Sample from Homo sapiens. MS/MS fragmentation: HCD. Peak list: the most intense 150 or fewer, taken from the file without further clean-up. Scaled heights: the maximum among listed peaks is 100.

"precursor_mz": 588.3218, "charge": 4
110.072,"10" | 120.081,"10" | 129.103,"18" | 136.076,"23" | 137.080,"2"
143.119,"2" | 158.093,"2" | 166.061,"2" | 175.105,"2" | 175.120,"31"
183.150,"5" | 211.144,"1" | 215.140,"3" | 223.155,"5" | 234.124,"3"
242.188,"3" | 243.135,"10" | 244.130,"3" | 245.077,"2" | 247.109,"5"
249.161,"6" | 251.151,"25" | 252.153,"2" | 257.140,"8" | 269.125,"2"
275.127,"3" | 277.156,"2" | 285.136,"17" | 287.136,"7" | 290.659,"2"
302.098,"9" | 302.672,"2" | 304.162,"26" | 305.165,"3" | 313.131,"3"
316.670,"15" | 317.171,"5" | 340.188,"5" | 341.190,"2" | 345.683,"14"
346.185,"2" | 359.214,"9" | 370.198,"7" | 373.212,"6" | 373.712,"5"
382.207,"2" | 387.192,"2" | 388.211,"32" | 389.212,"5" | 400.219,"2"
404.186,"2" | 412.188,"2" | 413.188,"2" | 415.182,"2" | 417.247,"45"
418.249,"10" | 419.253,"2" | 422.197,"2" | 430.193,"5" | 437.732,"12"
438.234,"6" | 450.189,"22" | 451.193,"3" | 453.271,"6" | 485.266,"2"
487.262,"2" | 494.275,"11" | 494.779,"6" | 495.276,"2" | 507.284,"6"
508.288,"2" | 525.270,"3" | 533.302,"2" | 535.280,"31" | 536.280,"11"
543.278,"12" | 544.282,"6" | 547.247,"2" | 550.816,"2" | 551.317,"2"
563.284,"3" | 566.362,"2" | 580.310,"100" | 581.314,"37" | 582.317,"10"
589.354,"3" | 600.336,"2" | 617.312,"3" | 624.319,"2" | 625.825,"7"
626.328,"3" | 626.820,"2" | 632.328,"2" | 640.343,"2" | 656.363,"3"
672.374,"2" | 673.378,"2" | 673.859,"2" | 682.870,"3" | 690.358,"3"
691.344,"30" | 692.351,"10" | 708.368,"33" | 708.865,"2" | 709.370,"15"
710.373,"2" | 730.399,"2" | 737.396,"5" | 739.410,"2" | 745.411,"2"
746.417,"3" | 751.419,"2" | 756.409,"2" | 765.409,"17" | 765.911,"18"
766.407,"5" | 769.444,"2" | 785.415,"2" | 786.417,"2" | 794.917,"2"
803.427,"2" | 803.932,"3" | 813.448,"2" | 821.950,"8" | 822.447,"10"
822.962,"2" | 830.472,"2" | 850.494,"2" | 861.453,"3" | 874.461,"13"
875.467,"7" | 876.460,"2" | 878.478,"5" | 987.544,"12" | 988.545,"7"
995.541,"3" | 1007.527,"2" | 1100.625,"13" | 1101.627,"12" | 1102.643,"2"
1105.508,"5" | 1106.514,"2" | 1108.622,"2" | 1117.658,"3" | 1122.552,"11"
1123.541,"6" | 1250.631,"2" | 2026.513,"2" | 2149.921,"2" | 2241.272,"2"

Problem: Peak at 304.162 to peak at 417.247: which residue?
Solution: Gap: 113.085 | Match: leucine or isoleucine (L/I) | Residue mass: 113.084

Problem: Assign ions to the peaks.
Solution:
y1 +R 175.120
y2 +E 304.162
y3 +L 417.247
y4 +Y 580.310
y4++ 290.659
y5 +Q 708.368
y7 +GL 878.478
y8 +E 1007.527
y9 +D 1122.552
y10 +K 1250.631
y10++ 625.825
y13++ +ELL 803.427
b2 +LH 251.151
b3 +H 388.211
b4 +F 535.280
b5 +P 632.328
b5++ 316.670
b6 +L 745.411
b6++ 373.212
b7 +E 874.461
b7++ 437.732
b8 +L 987.544
b8++ 494.275
b9 +L 1100.625
b9++ 550.816
b11++ +KD 672.374
b13++ +EG 765.409
b14++ +L 821.950
y1-NH3 158.093
y2-NH3 287.136
y3-NH3 400.219
y4-NH3 563.284
y5-H2O 690.358
y5-NH3 691.344
y5-H2O++ 345.683
y7-NH3 861.453
y9-NH3 1105.508
y10-NH3++ 617.312
y11-NH3++ 673.859
y12-NH3++ 730.399
y13-NH3++ 794.917
b3-H2O 370.198
b8-H2O++ 485.266
b13-H2O++ 756.409
b14-NH3++ 813.448
a2 223.155
a4 507.284
PL-CO internal 183.150
PL internal 211.144
LE-CO internal 215.140
LK internal 242.188
LE internal 243.135
KD internal 244.130
DE internal 245.077
YL-CO internal 249.161
HF-CO internal 257.140
HH internal 275.127
YL internal 277.156
HF internal 285.136
DEG internal 302.098
PLE internal 340.188
DEGL internal 415.182
HHF internal 422.197
KDEG internal 430.193
PLEL internal 453.271
HFPL internal 495.276
imm H 110.072
imm F 120.081
imm Y 136.076
imm Y M+1 137.080
b2 M+1 252.153
y2 M+1 305.165
b5++ M+1 317.171
PLE internal M+1 341.190
y5-H2O++ M+1 346.185
b6++ M+1 373.712
b3 M+1 389.212
y3 M+1 418.249
y3 M+2 419.253
b7++ M+1 438.234
b8++ M+1 494.779
a4 M+1 508.288
b4 M+1 536.280
b9++ M+1 551.317
y4 M+1 581.314
y4 M+2 582.317
y10++ M+1 626.328
y5-NH3 M+1 692.351
y5 M+1 709.370
y5 M+2 710.373
b13++ M+1 765.911
b13++ M+2 766.407
y13++ M+1 803.932
b14++ M+1 822.447
b7 M+1 875.467
b8 M+1 988.545
b9 M+1 1101.627
y9-NH3 M+1 1106.514

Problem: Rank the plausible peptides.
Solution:
1. LHHFPLELLKDEGLQYLER	0.99

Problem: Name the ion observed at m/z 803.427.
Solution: That peak, m/z 803.427, is y13++: the last 13 residues (ELLKDEGLQYLER), charge 2+.

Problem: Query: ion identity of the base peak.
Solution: You are looking at y4 at m/z 580.310, which corresponds to the last 4 residues (YLER), charge 1+.

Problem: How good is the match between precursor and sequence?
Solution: The calculated m/z comes out at 588.3193, for an error of +4.2 ppm.

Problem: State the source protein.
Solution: Leucine-rich repeat-containing protein 28 (LRRC28, Q86X40), residues 27 to 45.